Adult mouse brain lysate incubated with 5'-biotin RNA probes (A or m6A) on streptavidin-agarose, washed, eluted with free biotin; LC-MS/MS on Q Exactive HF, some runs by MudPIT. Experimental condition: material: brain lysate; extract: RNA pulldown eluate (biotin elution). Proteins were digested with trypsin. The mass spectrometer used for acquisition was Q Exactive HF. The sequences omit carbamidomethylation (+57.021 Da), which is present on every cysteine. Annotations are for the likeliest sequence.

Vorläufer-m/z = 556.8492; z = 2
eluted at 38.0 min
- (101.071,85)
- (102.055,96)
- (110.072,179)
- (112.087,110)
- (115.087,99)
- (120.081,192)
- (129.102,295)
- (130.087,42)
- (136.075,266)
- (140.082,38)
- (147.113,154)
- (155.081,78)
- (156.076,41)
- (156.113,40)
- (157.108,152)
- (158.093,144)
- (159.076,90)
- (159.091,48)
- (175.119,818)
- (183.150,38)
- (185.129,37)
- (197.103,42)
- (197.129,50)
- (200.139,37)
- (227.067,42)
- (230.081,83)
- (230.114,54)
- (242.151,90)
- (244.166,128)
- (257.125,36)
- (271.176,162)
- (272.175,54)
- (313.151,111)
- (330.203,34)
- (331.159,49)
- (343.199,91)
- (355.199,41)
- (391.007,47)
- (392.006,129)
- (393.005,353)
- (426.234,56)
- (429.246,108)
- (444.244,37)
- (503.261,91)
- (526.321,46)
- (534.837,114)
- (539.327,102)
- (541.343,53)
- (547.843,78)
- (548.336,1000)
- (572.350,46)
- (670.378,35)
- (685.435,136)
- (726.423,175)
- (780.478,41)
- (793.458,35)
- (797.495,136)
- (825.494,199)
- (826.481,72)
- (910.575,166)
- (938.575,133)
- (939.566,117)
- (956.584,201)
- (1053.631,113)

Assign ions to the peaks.
y1 +R = 175.119 | y5 = 572.350 | y6 +I = 685.435 | y9 +GTL = 956.584 | b5 = 541.343 | b5++ = 271.176 | b7 +QG = 726.423 | b8 +V = 825.494 | b9 +L = 938.575 | y1-H2O = 157.108 | y1-NH3 = 158.093 | y9-NH3 = 939.566 | b2-NH3 = 197.103 | b7-NH3++ = 355.199 | a8 = 797.495 | a9 = 910.575 | precursor-H2O++ = 547.843 | precursor-NH3++ = 548.336 | internal GT = 159.076 | internal IQ = 242.151 | imm. Q = 101.071 | imm. R-NH3 = 112.087

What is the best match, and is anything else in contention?
RGTLIQGVLR (prob. 99%)

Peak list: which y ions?
y1, y5, y6 and y9.

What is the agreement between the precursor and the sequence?
The mass error is +1.1 ppm, as the calculated m/z is 556.8486.

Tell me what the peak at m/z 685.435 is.
What appears at m/z 685.435 is y6, namely the last 6 residues (IQGVLR), charge 1+.

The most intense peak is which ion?
mz=548.336; ion=precursor-NH3++; description=the whole peptide after loss of ammonia